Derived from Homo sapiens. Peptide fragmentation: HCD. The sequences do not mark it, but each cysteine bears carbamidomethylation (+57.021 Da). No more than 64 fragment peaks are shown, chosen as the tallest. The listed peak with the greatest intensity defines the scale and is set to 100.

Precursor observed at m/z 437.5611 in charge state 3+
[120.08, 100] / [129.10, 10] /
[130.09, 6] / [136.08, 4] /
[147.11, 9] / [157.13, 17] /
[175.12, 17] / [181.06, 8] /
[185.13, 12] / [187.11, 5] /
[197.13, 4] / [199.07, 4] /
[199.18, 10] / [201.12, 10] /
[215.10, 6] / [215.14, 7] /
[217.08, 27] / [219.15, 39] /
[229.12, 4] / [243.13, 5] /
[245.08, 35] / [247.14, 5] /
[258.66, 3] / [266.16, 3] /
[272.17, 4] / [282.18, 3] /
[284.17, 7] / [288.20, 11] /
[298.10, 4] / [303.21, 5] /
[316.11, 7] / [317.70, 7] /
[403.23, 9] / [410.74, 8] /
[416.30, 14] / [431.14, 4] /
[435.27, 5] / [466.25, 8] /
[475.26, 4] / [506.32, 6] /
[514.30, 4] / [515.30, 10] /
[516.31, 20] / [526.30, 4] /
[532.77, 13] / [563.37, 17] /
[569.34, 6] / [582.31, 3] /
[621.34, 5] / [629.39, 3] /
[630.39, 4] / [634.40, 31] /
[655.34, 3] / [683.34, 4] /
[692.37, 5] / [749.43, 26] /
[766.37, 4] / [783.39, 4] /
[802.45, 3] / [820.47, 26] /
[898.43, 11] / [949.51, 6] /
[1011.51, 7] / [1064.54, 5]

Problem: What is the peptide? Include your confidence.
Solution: FVDEADAFLRK 99%

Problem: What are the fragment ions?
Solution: y1 147.11, y2 303.21, y3 416.30, y4 563.37, y4^2+ 282.18, y5 634.40, y5^2+ 317.70, y6 749.43, y7 820.47, y7^2+ 410.74, y8 949.51, y8^2+ 475.26, y9 1064.54, y9^2+ 532.77, y10^2+ 582.31, b2 247.14, y1-H2O 129.10, y1-NH3 130.09, y7-H2O 802.45, y8-H2O^2+ 466.25, a2 219.15, VD-CO internal 187.11, VD internal 215.10, DE-CO internal 217.08, DE internal 245.08, DEA-H2O internal 298.10, DEA internal 316.11, DEAD internal 431.14, imm F 120.08